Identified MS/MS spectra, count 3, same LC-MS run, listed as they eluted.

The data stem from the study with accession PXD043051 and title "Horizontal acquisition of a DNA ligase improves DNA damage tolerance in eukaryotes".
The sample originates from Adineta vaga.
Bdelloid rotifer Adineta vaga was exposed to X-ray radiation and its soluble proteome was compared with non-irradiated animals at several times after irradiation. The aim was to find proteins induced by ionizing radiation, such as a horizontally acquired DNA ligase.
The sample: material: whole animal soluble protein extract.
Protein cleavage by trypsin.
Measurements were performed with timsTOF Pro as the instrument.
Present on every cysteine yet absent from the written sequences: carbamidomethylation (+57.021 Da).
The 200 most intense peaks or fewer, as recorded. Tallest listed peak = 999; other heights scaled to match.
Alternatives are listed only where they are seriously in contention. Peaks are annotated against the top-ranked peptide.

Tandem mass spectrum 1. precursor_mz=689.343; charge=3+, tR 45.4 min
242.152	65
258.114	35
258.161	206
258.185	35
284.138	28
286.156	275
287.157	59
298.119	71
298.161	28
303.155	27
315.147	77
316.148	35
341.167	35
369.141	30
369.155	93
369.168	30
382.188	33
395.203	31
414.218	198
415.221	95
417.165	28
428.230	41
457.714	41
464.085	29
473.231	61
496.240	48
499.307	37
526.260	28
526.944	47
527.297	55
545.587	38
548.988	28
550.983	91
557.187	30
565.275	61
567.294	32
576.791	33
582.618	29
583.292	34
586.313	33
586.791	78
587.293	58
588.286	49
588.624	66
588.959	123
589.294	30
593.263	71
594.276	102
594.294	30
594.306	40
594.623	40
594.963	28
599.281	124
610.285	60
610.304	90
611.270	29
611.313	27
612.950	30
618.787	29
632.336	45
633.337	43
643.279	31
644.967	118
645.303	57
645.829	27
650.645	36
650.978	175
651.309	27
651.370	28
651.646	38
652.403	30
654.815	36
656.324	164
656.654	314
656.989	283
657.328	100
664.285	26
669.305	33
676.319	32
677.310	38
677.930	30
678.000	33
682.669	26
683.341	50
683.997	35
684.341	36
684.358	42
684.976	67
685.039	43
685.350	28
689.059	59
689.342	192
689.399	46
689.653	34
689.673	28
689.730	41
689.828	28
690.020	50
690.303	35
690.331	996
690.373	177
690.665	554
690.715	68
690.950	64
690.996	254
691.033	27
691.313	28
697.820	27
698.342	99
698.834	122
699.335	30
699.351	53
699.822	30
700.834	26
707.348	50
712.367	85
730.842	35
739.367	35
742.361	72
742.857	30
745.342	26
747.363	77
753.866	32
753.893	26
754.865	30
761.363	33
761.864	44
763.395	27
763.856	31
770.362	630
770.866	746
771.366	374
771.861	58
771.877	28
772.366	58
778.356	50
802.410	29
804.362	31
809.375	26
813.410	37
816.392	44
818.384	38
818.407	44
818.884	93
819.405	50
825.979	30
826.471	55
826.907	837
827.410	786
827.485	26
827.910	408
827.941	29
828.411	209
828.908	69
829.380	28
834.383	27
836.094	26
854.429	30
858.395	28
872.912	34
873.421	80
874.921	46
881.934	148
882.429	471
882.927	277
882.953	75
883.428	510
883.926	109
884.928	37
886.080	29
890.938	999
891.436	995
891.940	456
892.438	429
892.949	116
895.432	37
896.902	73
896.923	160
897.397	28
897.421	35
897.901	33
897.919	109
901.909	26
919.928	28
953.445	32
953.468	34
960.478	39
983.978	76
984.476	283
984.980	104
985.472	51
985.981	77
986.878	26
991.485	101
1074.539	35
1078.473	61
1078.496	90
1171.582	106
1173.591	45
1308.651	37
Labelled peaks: 242.152 internal-QL | 258.161 a2 | 286.156 b2 | 287.157 b2 13C | 315.147 internal-WQ | 316.148 internal-WQ 13C | 369.155 internal-GSSH | 395.203 y3-H2O | 414.218 b3 | 415.221 b3 13C | 428.230 internal-WQL | 499.307 a4 | 527.297 b4 | 567.294 b5-NH3 | 594.294 y16³⁺ | 594.623 y16³⁺ 13C | 599.281 y5 | 618.787 b11-NH3²⁺ | 645.829 y11-H2O²⁺ | 654.815 y11²⁺ | 656.324 y17³⁺ | 656.654 y17³⁺ 13C | 656.989 y17³⁺ 13C2 | 657.328 y17³⁺ 13C3 | 669.305 b12-NH3²⁺ | 683.341 parent-H2O³⁺ | 689.342 parent³⁺ | 689.673 parent³⁺ 13C | 698.342 y12²⁺ | 712.367 y6 | 761.363 y14-H2O²⁺ | 761.864 y14-NH3²⁺ | 770.362 y14²⁺ | 770.866 y14²⁺ 13C | 771.366 y14²⁺ 13C2 | 771.861 y14²⁺ 13C3 | 813.410 y7 | 818.384 y15-NH3²⁺ | 818.407 b15-H2O²⁺ | 818.884 b15-NH3²⁺ | 826.907 y15²⁺ | 827.410 y15²⁺ 13C | 827.910 y15²⁺ 13C2 | 828.411 y15²⁺ 13C3 | 881.934 y16-H2O²⁺ | 882.429 y16-NH3²⁺ | 882.927 y16-NH3²⁺ 13C | 883.428 y16-NH3²⁺ 13C2 | 883.926 y16-NH3²⁺ 13C3 | 890.938 y16²⁺ | 891.436 y16²⁺ 13C | 891.940 y16²⁺ 13C2 | 892.438 y16²⁺ 13C3 | 895.432 b8 | 960.478 y8 | 983.978 y17²⁺ | 1074.539 y9 | 1171.582 y10 | 1308.651 y11
Leading candidate: VWQLGSSHPNFTLEGHEK (firm)
Share of listed intensity explained: 58%
Precursor neutral mass: 2065.007 Da

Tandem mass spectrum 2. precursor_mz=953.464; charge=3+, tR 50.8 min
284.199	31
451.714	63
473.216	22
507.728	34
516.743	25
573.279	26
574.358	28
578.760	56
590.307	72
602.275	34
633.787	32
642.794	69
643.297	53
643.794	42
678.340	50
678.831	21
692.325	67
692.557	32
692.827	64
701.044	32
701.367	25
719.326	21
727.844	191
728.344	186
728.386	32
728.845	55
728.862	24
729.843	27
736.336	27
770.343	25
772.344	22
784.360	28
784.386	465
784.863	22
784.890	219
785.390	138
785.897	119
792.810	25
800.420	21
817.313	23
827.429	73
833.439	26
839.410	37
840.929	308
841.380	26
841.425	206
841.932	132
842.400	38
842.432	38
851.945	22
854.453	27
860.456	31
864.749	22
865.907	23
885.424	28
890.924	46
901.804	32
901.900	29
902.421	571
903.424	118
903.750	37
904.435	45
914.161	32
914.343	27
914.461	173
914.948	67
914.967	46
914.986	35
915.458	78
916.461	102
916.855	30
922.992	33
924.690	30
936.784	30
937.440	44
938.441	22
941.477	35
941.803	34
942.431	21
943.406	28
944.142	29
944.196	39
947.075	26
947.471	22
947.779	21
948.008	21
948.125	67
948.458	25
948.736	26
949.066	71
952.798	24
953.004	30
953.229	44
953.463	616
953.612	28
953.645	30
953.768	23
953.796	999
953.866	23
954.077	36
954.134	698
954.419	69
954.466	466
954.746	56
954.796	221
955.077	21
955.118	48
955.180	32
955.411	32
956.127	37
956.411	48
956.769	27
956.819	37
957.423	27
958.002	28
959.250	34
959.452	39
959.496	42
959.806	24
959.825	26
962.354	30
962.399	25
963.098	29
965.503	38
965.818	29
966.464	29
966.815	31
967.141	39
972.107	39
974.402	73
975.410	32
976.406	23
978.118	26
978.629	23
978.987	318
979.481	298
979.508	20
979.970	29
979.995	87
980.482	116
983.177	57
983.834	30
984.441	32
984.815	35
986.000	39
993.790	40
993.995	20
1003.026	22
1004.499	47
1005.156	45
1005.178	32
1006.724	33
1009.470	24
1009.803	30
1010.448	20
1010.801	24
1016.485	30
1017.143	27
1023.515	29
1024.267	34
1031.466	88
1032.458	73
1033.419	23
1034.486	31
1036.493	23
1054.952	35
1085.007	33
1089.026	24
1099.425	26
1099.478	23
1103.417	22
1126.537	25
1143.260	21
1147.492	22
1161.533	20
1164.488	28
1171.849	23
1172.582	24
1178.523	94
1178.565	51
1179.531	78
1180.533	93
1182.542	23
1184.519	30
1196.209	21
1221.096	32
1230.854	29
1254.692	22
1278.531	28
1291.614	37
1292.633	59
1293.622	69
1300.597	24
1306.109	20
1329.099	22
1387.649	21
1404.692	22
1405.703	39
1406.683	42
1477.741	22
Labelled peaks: 284.199 internal-VAL | 451.714 y8²⁺ | 507.728 y9-NH3²⁺ | 578.760 b10²⁺ | 633.787 b11-H2O²⁺ | 642.794 b11²⁺ | 643.297 b11²⁺ 13C | 643.794 b11²⁺ 13C2 | 692.325 b12²⁺ | 692.827 b12²⁺ 13C | 719.326 b13-NH3²⁺ | 727.844 b13²⁺ | 728.344 b13²⁺ 13C | 728.845 b13²⁺ 13C2 | 784.386 b14²⁺ | 784.890 b14²⁺ 13C | 785.390 b14²⁺ 13C2 | 785.897 b14²⁺ 13C3 | 840.929 b15²⁺ | 841.425 b15²⁺ 13C | 841.932 b15²⁺ 13C2 | 842.432 b15²⁺ 13C3 | 851.945 y15²⁺ | 902.421 y8 | 903.424 y8 13C | 904.435 y8 13C2 | 914.461 b16²⁺ | 914.967 b16²⁺ 13C | 947.471 parent-H2O³⁺ | 947.779 parent-NH3³⁺ | 953.463 parent³⁺ | 978.987 b17²⁺ | 979.481 b17²⁺ 13C | 1010.448 b9-H2O | 1031.466 y9 | 1126.537 b20-H2O²⁺ | 1178.523 y10 | 1179.531 y10 13C | 1180.533 y10 13C2 | 1291.614 y11 | 1404.692 y12
Leading candidate: HIEHDHSTAQQVALIFEPDTPTESR (good)
Share of listed intensity explained: 41%
Precursor neutral mass: 2857.370 Da

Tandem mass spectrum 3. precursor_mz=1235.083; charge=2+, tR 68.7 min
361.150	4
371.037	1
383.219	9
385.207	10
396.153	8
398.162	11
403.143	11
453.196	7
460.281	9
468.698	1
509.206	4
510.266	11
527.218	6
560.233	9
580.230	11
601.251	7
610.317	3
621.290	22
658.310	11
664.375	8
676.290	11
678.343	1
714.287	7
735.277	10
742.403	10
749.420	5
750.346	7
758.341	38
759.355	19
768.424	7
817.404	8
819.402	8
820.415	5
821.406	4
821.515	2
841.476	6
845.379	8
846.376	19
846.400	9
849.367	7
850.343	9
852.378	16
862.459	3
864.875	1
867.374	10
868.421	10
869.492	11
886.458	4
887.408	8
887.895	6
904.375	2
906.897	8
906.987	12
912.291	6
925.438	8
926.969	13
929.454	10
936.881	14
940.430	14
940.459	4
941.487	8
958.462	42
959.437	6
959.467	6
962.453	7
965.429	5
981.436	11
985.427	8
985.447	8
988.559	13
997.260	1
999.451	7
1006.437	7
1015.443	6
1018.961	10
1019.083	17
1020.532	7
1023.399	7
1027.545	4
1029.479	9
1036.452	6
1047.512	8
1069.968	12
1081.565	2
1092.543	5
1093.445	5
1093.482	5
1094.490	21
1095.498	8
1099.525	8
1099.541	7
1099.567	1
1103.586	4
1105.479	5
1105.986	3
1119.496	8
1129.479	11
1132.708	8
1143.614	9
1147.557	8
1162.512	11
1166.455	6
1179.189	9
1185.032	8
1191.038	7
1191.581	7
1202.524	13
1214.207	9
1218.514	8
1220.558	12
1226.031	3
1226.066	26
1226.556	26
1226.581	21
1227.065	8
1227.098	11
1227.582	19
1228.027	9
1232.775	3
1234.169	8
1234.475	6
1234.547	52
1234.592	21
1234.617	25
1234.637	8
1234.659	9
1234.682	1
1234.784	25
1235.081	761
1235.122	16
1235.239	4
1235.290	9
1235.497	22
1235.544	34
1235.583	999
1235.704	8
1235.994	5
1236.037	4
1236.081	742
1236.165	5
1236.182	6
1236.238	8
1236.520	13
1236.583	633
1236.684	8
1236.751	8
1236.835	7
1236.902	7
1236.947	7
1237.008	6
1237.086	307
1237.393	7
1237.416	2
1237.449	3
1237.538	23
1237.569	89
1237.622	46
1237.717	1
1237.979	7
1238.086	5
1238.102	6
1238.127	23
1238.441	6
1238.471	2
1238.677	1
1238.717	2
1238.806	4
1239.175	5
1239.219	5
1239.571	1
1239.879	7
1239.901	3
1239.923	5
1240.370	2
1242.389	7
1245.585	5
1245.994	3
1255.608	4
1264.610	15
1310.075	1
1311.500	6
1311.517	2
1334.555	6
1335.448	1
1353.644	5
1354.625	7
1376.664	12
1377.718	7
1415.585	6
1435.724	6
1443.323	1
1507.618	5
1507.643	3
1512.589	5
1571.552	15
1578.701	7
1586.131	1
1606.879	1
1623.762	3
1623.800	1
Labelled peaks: 361.150 b4-H2O | 460.281 y4 | 621.290 b6 | 758.341 b7 | 819.402 y7 | 845.379 b8 | 940.459 b9-H2O | 958.462 b9 | 959.467 b9 13C | 1036.452 y9 | 1069.968 b20²⁺ | 1093.482 y10 | 1105.479 b21²⁺ | 1105.986 b21²⁺ 13C | 1226.066 parent-H2O²⁺ | 1235.081 parent²⁺ | 1245.585 b12-H2O | 1353.644 y12 | 1376.664 b13
Leading candidate: YGASELHSISAFIGGCCAQEAIK (good)
Share of listed intensity explained: 19%
Precursor neutral mass: 2468.151 Da